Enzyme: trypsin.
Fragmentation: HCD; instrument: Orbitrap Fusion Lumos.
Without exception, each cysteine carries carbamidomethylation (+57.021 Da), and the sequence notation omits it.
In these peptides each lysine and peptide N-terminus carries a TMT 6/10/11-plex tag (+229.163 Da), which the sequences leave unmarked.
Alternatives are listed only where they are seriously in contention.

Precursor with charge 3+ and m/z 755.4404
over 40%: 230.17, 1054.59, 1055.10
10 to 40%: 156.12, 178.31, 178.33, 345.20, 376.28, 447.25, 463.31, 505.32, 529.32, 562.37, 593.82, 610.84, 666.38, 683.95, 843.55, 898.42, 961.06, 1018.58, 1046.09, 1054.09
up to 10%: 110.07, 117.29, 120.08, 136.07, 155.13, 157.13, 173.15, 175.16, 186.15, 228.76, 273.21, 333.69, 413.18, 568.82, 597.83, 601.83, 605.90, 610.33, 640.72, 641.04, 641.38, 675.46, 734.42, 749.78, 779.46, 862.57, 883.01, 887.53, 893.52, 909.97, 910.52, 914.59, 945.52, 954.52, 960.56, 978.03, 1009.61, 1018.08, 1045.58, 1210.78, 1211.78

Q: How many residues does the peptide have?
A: Residues: 11.

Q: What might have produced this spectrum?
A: DFGSFDKFKEK - 99%

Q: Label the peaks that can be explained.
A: whole tag = 230.17, y5^2 = 683.95, y1 = 376.28, b1 = 345.20, b6 = 898.42, y2 = 505.32, y10^2 = 960.56, y3 = 862.57, y10^3 = 640.72, imm(F) = 120.08